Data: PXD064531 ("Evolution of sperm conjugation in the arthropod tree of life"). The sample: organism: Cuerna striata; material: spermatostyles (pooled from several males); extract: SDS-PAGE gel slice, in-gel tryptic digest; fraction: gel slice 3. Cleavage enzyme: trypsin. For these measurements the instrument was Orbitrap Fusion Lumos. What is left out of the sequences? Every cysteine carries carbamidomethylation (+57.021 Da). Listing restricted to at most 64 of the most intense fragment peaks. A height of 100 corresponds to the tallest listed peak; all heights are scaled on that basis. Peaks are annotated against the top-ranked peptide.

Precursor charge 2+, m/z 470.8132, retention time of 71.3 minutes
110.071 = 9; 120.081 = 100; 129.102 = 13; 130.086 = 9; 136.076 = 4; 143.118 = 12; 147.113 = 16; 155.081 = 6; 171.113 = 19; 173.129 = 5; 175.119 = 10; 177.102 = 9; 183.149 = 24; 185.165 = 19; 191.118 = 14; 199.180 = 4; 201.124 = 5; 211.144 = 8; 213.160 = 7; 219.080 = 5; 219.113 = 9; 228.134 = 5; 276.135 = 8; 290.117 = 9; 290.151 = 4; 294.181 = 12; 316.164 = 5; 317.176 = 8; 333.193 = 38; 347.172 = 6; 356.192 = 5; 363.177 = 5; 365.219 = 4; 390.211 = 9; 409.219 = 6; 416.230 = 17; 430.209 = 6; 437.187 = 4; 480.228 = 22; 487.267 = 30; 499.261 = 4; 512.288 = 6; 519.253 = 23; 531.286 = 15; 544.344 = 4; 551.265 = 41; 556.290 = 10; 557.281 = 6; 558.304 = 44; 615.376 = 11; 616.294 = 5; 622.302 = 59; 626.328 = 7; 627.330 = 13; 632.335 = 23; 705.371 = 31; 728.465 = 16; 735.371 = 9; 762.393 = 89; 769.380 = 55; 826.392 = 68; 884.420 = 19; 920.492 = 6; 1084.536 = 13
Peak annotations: 129.102 [y1-H2O]; 130.086 [y1-NH3]; 147.113 [y1]; 185.165 [a2]; 213.160 [b2]; 544.344 [y5]; 615.376 [y6]; 728.465 [y7]
Ranking: {"LVIAANVLK": "fairly confident"}
Molecular formula: C44H81N11O11
Share of listed intensity explained: 9%
Cleavages seen: 4 of 8
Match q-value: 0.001
Protein: Short-chain specific acyl-CoA dehydrogenase, mitochondrial (g.31389, A0A1B6FF77)
Protein positions: 390-398
Measured neutral mass: 939.612 Da
Apparently also in the isolation window: LGFAAM[Oxidation]WK [z=2] - 171.113 [b2]; 333.193 [y2]; 480.228 [y3]; 551.265 [y4]; 622.302 [y5]; 826.392 [y7]